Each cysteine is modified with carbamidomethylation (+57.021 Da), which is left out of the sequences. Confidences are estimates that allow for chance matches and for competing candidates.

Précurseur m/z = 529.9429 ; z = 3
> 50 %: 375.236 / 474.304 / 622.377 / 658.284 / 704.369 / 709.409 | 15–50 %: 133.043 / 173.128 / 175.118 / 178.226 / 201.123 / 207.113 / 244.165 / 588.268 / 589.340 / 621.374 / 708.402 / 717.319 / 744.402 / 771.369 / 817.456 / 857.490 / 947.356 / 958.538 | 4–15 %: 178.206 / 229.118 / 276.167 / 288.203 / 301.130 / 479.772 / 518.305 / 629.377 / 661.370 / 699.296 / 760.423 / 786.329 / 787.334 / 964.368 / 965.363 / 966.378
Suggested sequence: HYEVEILDAK[+114.0429]TR, probability 0.99
PTMs: a diglycine remnant of ubiquitin on K10 | Formula: C69H110N20O23 | Calculated monoisotopic mass: 1586.8053 Da | Precursor error: +1.0 ppm | Matched intensity: 31% | Bond coverage: 8 of 11 | Protein match: Very-long-chain enoyl-CoA reductase (TECR, Q9NZ01) | Residues: 3-14 | Precursor neutral mass: 1586.807 Da | Order not fixed by the main ion series: H1-Y2, E3-E5
Ions assigned: y1 = 175.118; y2 = 276.167; b2 = 301.130; y3 = 518.305; y4 = 589.340; b5 = 658.284; y5 = 704.369; b6 = 771.369; y6 = 817.456

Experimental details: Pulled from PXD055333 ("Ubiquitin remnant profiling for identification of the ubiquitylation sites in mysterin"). This sample is of Homo sapiens origin. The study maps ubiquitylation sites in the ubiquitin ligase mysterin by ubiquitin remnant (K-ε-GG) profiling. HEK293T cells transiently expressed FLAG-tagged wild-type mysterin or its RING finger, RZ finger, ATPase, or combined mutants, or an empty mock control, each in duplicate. Conditions of this sample: strain: HEK293T; material: cells; genotype: mysterin RZ finger mutant (H4509A) overexpression; extract: K-ε-GG ubiquitin remnant peptide enrichment. Enzyme: trypsin. Run on Orbitrap Fusion Lumos, fragmented with HCD.